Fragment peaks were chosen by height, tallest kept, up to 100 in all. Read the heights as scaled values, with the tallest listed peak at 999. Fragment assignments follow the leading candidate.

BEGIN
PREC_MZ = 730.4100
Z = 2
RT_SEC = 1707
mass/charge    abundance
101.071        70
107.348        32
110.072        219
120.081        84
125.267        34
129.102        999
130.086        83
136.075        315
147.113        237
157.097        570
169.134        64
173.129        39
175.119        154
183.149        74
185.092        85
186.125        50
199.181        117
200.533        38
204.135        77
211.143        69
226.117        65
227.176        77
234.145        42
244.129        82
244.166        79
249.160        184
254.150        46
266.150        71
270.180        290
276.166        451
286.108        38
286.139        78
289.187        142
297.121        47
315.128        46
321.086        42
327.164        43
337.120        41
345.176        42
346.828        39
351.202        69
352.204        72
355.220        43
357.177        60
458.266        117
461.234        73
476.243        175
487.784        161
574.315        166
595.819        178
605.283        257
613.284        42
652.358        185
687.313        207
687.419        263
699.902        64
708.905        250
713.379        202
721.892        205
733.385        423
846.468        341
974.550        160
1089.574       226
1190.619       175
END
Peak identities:
* 175.119 = y1 +R
* 276.166 = y2 +T
* 476.243 = y4 +AE
* 605.283 = y5 +E
* 733.385 = y6 +K
* 846.468 = y7 +L
* 974.550 = y8 +K
* 487.784 = y8^2
* 1089.574 = y9 +D
* 1190.619 = y10 +T
* 595.819 = y10^2
* 652.358 = y11^2 +L
* 157.097 = b1 +(+43.01)-I
* 270.180 = b2 +L
* 355.220 = b6-18^2
* 129.102 = a1
* 721.892 = precursor-17^2
* 244.129 = internal DK
* 327.164 = internal TDK-18
* 345.176 = internal TDK
Proposed peptide: (+43.01)-ILTDKLKEAETR
Est. probability: 0.99
Other candidates: none in contention
Calculated monoisotopic mass: 1458.8042 Da | Error: +0.8 ppm | Matched intensity: 54% | Protein: Tropomyosin alpha-3 chain (TPM3, P06753) | Position in protein: 228-239 | Neutral mass: 1458.805 Da | Order not fixed by the main ion series: A9-E10

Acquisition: This sample is of Homo sapiens origin. The sample: material: lung tissue; clinical group: adjacent non-tumor lung; method: label-free LC-MS/MS, Q Exactive, basic reversed-phase fractionation; fraction: bRPLC fraction 02. Peptides were produced with trypsin as the protease. MS2 fragmentation method: HCD.